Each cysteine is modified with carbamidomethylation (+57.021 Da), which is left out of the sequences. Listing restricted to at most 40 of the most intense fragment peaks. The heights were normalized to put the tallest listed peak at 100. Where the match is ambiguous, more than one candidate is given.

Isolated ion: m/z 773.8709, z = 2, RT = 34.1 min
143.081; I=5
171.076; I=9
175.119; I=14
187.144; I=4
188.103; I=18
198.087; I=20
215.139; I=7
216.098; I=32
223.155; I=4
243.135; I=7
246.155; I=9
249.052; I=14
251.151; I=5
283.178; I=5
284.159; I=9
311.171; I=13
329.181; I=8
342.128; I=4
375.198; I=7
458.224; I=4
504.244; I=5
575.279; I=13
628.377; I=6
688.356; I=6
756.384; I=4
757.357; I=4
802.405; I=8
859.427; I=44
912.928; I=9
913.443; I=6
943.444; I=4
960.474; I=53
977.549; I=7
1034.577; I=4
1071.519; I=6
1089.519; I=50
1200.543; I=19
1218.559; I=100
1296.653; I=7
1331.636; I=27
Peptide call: NTIEETGNLAEQ(deam)AR (0.99)
Calculated mass: 1545.7271 Da | Error: +0.1 ppm | Backbone bonds with an ion: 12 of 13 | From protein: Laminin subunit gamma-1 (LAMC1, P11047) | Neutral mass: 1545.727 Da
Peak annotations:
y1: 175.119
internal TI-28: 187.144
a2: 188.103
b2-18: 198.087
internal TI: 215.139
b2: 216.098
internal IE: 243.135
y2: 246.155
b3-18: 311.171
b3: 329.181
y3: 375.198
b4: 458.224
y4: 504.244
y5: 575.279
y6: 688.356
y7: 802.405
y8: 859.427
y9-17: 943.444
y9: 960.474
y10: 1089.519
y11-18: 1200.543
y11: 1218.559
y12: 1331.636

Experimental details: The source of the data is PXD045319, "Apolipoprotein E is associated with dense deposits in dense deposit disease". Species: Homo sapiens. Experimental condition: material: laser-microdissected glomeruli (FFPE kidney biopsy); clinical group: C3 glomerulonephritis. Peptides were produced with trypsin as the protease.